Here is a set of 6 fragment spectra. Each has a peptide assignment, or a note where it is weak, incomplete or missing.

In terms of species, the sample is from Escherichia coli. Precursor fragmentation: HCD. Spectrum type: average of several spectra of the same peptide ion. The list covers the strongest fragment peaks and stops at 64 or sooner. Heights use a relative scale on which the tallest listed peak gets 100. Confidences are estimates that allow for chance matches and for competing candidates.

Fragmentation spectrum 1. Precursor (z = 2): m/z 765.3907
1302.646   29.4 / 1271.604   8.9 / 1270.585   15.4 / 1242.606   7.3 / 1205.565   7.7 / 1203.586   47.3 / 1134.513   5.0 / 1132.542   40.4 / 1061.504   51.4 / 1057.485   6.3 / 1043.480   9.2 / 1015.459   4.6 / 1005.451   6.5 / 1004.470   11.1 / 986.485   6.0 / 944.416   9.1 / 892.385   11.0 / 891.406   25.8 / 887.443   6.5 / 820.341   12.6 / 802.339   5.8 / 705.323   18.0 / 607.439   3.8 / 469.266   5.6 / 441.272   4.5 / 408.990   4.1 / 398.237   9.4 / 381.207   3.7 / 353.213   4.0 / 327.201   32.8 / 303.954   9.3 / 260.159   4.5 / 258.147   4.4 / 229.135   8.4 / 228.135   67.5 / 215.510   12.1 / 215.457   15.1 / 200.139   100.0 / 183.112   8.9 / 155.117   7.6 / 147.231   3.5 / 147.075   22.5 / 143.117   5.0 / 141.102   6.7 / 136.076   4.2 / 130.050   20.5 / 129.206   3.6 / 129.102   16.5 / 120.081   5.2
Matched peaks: y1 +Q (147.08); y2 +I (260.16); y5 +RC(+57.02)E (705.32); y6 +D (820.34); y7 +A (891.41); y8 +L (1004.47); y9 +G (1061.50); y10 +A (1132.54); y11 +A (1203.59); y12 +V (1302.65); b2 +NI (228.14); b3 +V (327.20); b4 +A (398.24); b5 +A (469.27); b12 (1270.59); y1-NH3 (130.05); y6-H2O (802.34); y8-H2O (986.49); y9-H2O (1043.48); b4-NH3 (381.21); a2 (200.14); a12 (1242.61); b2 iso1 (229.14); b12 iso1 (1271.60)
Matches:
1. NIVAAGLADRC(+57.02)EIQ: 99%
Elemental formula: C63H108N20O22S; Protein's organism: Escherichia coli

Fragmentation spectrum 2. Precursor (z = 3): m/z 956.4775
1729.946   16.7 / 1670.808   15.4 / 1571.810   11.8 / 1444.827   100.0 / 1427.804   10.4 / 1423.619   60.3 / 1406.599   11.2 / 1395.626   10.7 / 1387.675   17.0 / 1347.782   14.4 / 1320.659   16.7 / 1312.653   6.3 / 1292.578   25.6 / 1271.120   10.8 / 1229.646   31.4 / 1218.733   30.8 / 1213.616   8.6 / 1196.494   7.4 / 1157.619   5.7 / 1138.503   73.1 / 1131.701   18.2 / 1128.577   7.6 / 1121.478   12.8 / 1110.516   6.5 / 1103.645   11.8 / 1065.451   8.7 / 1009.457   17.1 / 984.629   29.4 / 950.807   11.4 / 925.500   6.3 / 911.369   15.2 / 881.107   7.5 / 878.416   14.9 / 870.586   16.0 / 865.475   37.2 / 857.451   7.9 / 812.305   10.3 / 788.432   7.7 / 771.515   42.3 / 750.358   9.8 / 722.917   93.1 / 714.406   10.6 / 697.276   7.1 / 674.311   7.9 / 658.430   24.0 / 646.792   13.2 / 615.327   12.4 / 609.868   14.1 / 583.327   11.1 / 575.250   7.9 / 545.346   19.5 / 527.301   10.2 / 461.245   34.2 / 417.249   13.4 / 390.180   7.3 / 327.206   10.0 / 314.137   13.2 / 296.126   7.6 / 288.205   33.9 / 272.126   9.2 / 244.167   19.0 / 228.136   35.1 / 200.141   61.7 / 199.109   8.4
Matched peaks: y2 +IR (288.21); y3 +E (417.25); y4 +K (545.35); y5 +L (658.43); y6 +L (771.52); y7 +V (870.59); y8 +N (984.63); y9 +F (1131.70); y10 +S (1218.73); y10(2+) (609.87); y11 +E (1347.78); y12 +P (1444.83); y12(2+) (722.92); y13(2+) +M (788.43); y15 +PG (1729.95); y15(2+) (865.48); y21(2+) (1213.62); y22(2+) +D (1271.12); y23(2+) +V (1320.66); b2 +NI (228.14); b3 +V (327.21); b7 (750.36); b8 +Q (878.42); b9 +M (1009.46); b10 +E (1138.50); b12 +PG (1292.58); b12(2+) (646.79); b13 +M (1423.62); y12-NH3 (1427.80); y12-NH3(2+) (714.41); b10-NH3 (1121.48); b13-NH3 (1406.60); a2 (200.14); a10 (1110.52); a13 (1395.63); precursor-NH3(3+) (950.81); int. VDG (272.13); int. PES-H2O (296.13); int. PES (314.14); int. PESFN (575.25); int. PESFNV (674.31)
Matches:
1. NIVDGNHQMEPGMPESFNVLLKEIR: 99%
Elemental formula: C124H199N35O39S2; Protein's organism: Escherichia coli

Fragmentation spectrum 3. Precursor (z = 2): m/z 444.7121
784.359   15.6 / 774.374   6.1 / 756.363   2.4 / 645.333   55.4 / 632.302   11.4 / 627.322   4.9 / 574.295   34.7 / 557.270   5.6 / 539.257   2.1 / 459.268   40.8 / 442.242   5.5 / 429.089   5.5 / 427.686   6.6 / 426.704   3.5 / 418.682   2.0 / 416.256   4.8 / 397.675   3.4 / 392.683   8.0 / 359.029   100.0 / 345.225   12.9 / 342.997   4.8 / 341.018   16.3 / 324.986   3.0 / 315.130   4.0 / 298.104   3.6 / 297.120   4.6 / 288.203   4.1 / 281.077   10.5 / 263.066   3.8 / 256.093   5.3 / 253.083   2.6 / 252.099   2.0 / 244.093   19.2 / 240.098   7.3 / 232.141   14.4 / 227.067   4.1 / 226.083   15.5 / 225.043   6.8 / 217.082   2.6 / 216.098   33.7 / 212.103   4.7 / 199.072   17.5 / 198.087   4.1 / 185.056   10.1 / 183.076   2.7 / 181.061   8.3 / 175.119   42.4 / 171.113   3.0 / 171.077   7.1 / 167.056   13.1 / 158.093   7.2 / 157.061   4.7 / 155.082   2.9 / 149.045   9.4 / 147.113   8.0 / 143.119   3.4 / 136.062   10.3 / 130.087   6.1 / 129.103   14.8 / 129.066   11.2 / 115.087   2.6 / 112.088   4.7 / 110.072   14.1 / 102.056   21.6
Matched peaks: y1 +R (175.12); y2 +L (288.20); y3 +G (345.23); y4 +N (459.27); y5 +D (574.30); y6 +A (645.33); y7 +E (774.37); b2 +NE (244.09); b3 +A (315.13); y1-NH3 (158.09); y4-NH3 (442.24); y5-NH3 (557.27); y6-H2O (627.32); y7-H2O (756.36); b2-H2O (226.08); b2-NH3 (227.07); b3-H2O (297.12); b3-NH3 (298.10); a2 (216.10); int. GL-CO (143.12); int. GL (171.11); imm. E (102.06); imm. R-NH3 (112.09)
Matches:
1. NEADNGLR: 99%
Elemental formula: C34H57N13O15; Protein's organism: Escherichia coli

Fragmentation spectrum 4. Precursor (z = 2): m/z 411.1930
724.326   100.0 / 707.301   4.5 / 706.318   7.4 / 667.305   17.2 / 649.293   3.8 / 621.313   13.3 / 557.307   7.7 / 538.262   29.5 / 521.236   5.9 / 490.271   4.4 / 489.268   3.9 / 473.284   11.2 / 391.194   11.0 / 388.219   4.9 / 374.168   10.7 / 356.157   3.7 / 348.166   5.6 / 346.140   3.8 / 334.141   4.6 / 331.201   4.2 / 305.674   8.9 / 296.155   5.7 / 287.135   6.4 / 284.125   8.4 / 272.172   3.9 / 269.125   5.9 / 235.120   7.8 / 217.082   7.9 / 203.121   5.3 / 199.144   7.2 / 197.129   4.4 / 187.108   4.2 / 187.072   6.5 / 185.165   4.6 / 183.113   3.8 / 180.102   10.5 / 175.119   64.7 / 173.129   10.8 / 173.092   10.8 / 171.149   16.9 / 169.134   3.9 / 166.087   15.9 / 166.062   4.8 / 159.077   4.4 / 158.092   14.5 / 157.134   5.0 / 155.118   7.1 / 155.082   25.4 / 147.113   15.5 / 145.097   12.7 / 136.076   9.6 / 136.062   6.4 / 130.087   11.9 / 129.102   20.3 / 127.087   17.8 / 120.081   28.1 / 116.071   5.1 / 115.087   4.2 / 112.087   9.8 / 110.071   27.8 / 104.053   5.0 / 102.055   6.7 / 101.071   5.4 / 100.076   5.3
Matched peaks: y1 +R (175.12); y3 +SE (391.19); y4 +F (538.26); y5 +E (667.31); y6 +G (724.33); b2 +PG (155.08); b3 +E (284.13); y1-NH3 (158.09); y2-NH3 (287.14); y3-NH3 (374.17); y4-NH3 (521.24); y5-H2O (649.29); y6-H2O (706.32); y6-NH3 (707.30); a2 (127.09); int. GE-CO (159.08); int. GE (187.07); int. SE (217.08); int. GEF (334.14); imm. E (102.06); imm. R-NH3 (112.09); imm. F (120.08)
Matches:
1. PGEFSER: 99%
Elemental formula: C35H52N10O13; Protein's organism: Escherichia coli

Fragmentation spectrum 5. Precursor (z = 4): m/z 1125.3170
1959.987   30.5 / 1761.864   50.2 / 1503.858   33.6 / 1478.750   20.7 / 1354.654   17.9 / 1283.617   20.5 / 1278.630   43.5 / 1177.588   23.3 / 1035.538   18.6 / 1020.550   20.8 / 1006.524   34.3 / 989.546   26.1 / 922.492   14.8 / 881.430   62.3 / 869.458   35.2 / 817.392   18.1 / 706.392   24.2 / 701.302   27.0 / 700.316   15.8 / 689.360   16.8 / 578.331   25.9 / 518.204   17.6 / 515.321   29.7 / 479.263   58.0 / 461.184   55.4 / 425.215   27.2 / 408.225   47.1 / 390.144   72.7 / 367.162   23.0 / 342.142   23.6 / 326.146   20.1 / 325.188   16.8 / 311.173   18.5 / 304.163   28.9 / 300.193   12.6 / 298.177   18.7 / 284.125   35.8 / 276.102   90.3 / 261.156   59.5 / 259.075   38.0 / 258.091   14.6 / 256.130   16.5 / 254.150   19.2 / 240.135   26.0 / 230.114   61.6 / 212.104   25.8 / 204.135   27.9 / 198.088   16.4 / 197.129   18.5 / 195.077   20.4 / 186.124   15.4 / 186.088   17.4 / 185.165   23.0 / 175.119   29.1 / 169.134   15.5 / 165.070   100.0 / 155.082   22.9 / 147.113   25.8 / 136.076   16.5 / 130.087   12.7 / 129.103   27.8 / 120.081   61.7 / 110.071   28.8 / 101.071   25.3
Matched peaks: y1 +K (147.11); y2 +G (204.14); y3 +G (261.16); y4 +F (408.23); y5 +A (479.26); y5(2+) (240.14); y6 +V (578.33); y7 +Q (706.39); y8 +Y (869.46); y9 +H (1006.52); y11 +GN (1177.59); y12 +T (1278.63); y13(2+) +V (689.36); y14 +T (1478.75); y17 +PGE (1761.86); y17(2+) (881.43); y19 +PT (1959.99); b2 +M(+15.99)Q (276.10); b3 +N (390.14); b4 +A (461.18); b5 +G (518.20); b8 +SLV (817.39); y1-H2O (129.10); y1-NH3 (130.09); y2-H2O (186.12); b2-CH4SO (212.10); b2-H2O (258.09); b2-NH3 (259.08); b3-CH4SO (326.15); b7-H2O (700.32); b7-NH3 (701.30); int. PG (155.08); int. NA (186.09); int. TPG (256.13); int. PGE (284.13); int. SLV (300.19); imm. Q (101.07); imm. H (110.07); imm. F (120.08); imm. Y (136.08)
Matches:
1. M(+15.99)QNAGSLVVLGSINADHILNLQSFPTPGETVTGNHYQVAFGGK: 90%
Elemental formula: C198H309N55O63S; Protein's organism: Escherichia coli

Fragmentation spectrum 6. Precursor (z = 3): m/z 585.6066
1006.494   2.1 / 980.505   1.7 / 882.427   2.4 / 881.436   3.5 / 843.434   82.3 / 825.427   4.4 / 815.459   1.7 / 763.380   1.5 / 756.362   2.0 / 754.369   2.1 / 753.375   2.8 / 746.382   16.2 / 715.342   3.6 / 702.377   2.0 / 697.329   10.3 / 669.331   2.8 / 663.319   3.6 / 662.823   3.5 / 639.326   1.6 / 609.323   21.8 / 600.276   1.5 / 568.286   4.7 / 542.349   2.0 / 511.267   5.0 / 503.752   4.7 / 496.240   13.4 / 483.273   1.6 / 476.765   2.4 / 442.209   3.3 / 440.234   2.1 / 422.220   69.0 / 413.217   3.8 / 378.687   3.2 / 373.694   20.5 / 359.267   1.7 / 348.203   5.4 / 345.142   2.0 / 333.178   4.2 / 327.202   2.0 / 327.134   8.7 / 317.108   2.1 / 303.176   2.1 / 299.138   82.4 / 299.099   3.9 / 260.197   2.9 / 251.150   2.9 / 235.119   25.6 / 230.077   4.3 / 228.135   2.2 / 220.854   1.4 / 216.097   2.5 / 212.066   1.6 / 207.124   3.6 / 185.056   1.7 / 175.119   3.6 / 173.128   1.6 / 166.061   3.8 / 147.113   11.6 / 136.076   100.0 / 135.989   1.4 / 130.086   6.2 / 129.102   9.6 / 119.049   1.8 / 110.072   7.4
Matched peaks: y1 +R (175.12); y2 +Q (303.18); y3 +H (440.23); y4 +Q (568.29); y5 +A (639.33); y6 +N(+0.98) (754.37); y7 +Q (882.43); y11(2+) (663.32); y13(2+) +SL (763.38); b2 +NN(+0.98) (230.08); b3 +S (317.11); y3-H2O (422.22); b2-H2O (212.07); b3-H2O (299.10); imm. H (110.07)
Matches:
1. NN(+0.98)SLSQEVQN(+0.98)AQHQR: 50%
2. N(+0.98)NSLSQEVQN(+0.98)AQHQR: 35%
The fragments leave the site open.
Protein's organism: Escherichia coli